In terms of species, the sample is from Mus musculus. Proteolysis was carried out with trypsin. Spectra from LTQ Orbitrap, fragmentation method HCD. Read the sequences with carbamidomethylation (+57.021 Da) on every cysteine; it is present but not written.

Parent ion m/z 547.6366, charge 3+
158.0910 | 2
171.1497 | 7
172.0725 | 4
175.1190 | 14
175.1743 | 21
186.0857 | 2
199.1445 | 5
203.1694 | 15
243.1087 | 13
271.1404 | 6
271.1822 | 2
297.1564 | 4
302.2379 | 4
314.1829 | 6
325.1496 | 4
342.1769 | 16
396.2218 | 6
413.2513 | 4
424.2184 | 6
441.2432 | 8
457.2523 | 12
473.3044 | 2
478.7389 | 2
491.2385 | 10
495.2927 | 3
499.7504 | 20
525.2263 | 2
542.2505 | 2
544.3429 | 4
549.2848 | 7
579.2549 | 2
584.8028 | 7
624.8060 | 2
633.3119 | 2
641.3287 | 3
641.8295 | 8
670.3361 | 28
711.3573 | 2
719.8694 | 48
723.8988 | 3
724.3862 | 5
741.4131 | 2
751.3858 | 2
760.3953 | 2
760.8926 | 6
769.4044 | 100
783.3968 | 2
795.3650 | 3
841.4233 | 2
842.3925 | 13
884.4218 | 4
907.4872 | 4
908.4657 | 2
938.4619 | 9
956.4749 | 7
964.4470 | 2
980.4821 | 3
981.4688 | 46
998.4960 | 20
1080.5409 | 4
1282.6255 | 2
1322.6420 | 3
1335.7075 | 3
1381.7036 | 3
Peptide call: [+32.0564]-AVVGNAVPCGARPGGAR
Confidence: 90%
Chemical formula: C68H113[2H]4N25O20S
Monoisotopic mass: 1639.8878 Da
Explained intensity: 80%
Bonds covered: 10 of 16
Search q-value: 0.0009
From protein: Endoplasmic reticulum transmembrane helix translocase (Atp13a1, Q9EPE9)
Residues: 2-18
Taxon: Mus musculus
Order not fixed by the main ion series: P8-C9, G10-R12, P13-A16
Peaks accounted for: y1 +R (175.1190) | y5 (457.2523) | y8 +GAR (741.4131) | y10 +PC (998.4960) | y10++ (499.7504) | y11++ +V (549.2848) | y12++ +A (584.8028) | y13++ +N (641.8295) | y14++ +G (670.3361) | y15++ +V (719.8694) | y16++ +V (769.4044) | b2 +[+32.0564]-AV (203.1694) | b3 +V (302.2379) | b5 +GN (473.3044) | b6 +A (544.3429) | y1-NH3 (158.0910) | y8-NH3 (724.3862) | y9-NH3 (884.4218) | y10-NH3 (981.4688) | y10-NH3++ (491.2385) | y11-NH3 (1080.5409) | y13-NH3++ (633.3119) | y14-NH3 (1322.6420) | y15-NH3++ (711.3573) | y16-NH3++ (760.8926) | a2 (175.1743) | int VV-CO (171.1497) | int GN (172.0725) | int NA (186.0857) | int VV (199.1445) | int GNA (243.1087) | int VGN (271.1404) | int VGNA (342.1769) | int PCGAR (542.2505)